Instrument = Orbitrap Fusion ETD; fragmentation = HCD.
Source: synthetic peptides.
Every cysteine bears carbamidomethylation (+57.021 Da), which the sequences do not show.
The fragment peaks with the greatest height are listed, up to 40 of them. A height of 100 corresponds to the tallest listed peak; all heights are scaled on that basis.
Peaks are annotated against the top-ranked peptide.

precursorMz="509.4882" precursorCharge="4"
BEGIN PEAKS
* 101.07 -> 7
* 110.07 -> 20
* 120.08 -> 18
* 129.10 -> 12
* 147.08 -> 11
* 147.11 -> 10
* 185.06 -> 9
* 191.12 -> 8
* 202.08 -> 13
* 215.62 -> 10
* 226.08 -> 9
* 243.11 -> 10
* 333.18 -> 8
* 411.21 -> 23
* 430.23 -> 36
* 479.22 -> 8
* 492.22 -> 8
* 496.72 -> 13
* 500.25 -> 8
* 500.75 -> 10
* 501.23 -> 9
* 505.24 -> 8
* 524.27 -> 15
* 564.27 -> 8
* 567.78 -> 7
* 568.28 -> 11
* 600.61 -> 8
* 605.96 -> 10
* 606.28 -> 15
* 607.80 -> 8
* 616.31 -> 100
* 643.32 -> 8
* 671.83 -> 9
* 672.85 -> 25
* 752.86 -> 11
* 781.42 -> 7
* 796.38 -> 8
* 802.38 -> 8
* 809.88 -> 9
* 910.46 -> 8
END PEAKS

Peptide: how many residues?
Peptide length = 18 residues.

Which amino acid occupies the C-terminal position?
That is lysine (K).

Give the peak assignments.
147.11 (y1+ +K), 333.18 (y3+ +GE), 430.23 (y4+ +P), 215.62 (y4++), 781.42 (y7+ +LTH), 910.46 (y8+ +E), 524.27 (y9++ +H), 567.78 (y10++ +S), 616.31 (y11++ +P), 411.21 (y11+++), 672.85 (y12++ +L), 752.86 (y13++ +C), 796.38 (y14++ +S), 202.08 (b2+ +SN), 129.10 (y1-H2O+), 185.06 (b2-NH3+), 243.11 (int NQ), 564.27 (int PSHEL), 101.07 (imm. Q), 110.07 (imm. H)

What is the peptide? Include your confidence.
* SNQNSCLPSHELTHPGEK [99%]

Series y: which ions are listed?
y1, y3, y4, y7, y8, y9, y10, y11, y12, y13 and y14.

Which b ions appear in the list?
b2.

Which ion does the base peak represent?
m/z 616.31 is labelled y11++, which refers to the last 11 residues (PSHELTHPGEK), charge 2+.